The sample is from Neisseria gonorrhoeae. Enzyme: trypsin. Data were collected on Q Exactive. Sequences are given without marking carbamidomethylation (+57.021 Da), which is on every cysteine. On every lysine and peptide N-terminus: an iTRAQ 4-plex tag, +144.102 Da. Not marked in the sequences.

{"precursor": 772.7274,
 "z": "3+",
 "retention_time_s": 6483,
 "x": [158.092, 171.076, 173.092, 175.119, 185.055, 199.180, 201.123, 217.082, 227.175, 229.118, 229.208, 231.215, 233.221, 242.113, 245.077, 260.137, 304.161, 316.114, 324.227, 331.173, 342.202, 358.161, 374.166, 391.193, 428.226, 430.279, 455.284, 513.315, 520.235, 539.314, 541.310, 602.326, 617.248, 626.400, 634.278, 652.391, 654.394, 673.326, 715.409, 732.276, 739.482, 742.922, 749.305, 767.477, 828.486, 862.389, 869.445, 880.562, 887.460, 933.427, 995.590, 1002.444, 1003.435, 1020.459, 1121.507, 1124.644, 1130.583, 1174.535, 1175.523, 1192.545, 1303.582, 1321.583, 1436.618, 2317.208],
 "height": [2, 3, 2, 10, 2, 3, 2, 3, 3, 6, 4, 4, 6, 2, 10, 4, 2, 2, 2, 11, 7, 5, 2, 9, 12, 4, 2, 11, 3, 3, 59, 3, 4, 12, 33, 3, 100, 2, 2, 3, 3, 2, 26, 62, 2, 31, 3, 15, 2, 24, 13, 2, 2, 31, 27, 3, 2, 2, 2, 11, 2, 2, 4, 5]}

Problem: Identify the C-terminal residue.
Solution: The residue is arginine (R).

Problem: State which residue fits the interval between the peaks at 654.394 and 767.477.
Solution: Gap: 113.083 | Match: leucine or isoleucine (L/I) | Residue mass: 113.084

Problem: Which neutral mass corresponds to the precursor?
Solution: 2315.160 Da [(m/z − 1.00728) × 3].

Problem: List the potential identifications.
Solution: DAPILLLDEATSALDNESER - 99%

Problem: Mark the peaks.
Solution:
158.092 → y1-NH3
173.092 → AT internal
175.119 → y1
199.180 → IL-CO internal
201.123 → LD-CO internal
217.082 → ES internal
227.175 → IL internal
229.118 → LD internal
245.077 → DE internal
260.137 → b1
304.161 → y2
316.114 → DEA internal
324.227 → PIL internal
331.173 → b2
342.202 → LLD internal
358.161 → LDE internal
374.166 → y3-NH3
391.193 → y3
428.226 → b3
455.284 → LLLD internal
513.315 → a4
520.235 → y4
541.310 → b4
617.248 → y5-NH3
626.400 → a5
634.278 → y5
654.394 → b5
732.276 → y6-NH3
739.482 → a6
749.305 → y6
767.477 → b6
862.389 → y7
880.562 → b7
933.427 → y8
995.590 → b8
1002.444 → y9-H2O
1003.435 → y9-NH3
1020.459 → y9
1121.507 → y10
1174.535 → y11-H2O
1175.523 → y11-NH3
1192.545 → y11
1303.582 → y12-H2O
1321.583 → y12
1436.618 → y13

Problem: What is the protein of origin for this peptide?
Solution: ATP-dependent lipid A-core flippase (msbA, Q5F4X8), residues 531 to 550.